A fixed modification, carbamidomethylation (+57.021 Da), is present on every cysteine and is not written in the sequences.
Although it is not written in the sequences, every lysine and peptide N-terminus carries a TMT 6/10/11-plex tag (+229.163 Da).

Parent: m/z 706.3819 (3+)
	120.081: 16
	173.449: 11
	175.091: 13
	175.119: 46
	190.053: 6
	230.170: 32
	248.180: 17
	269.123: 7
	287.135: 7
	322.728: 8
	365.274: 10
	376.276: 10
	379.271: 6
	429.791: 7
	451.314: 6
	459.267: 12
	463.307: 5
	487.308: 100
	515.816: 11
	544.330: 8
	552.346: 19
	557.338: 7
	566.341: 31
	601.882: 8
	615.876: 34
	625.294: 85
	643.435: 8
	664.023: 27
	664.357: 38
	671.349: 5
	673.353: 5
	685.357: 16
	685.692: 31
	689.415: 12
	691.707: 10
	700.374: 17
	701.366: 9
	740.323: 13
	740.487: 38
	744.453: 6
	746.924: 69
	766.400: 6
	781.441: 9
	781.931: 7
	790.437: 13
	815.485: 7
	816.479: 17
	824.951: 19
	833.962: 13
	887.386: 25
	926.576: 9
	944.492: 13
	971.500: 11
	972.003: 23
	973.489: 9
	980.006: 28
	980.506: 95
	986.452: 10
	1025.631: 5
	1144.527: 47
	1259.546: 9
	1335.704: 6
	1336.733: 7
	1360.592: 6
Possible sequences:
#1 GKLTDGTVFDSSFER, 0.99
PTMs: only the fixed ones
Molecular formula: C88[13C]8H151N21[15N]2O30
Theoretical neutral mass: 2116.1206 Da
Precursor mass error: +1.5 ppm
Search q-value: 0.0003
Observed mass: 2116.124 Da
Residues the ladder does not order: G1-K2, F13-E14
Peaks accounted for: F immonium = 120.081, y1 = 175.119, cleaved tag = 230.170, y2-NH3 = 287.135, b2 2+ = 322.728, b3 2+ = 379.271, b4 2+ = 429.791, b5 2+ = 487.308, b6 2+ = 515.816, b7-H2O 2+ = 557.338, b7 2+ = 566.341, b8 2+ = 615.876, y5 = 625.294, b9 2+ = 689.415, p-H2O 3+ = 700.374, y6 = 740.323, b10 2+ = 746.924, b11-H2O 2+ = 781.441, b11-NH3 2+ = 781.931, b11 2+ = 790.437, b12-H2O 2+ = 824.951, b12 2+ = 833.962, y7 = 887.386, b14 2+ = 972.003, y8 = 986.452, y10 = 1144.527, y11 = 1259.546, y12 = 1360.592

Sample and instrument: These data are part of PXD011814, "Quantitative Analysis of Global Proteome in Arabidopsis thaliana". Species of origin: Arabidopsis thaliana. The sample: material: seedling. The proteins underwent trypsin digestion. Instrument and fragmentation method: Q Exactive, HCD.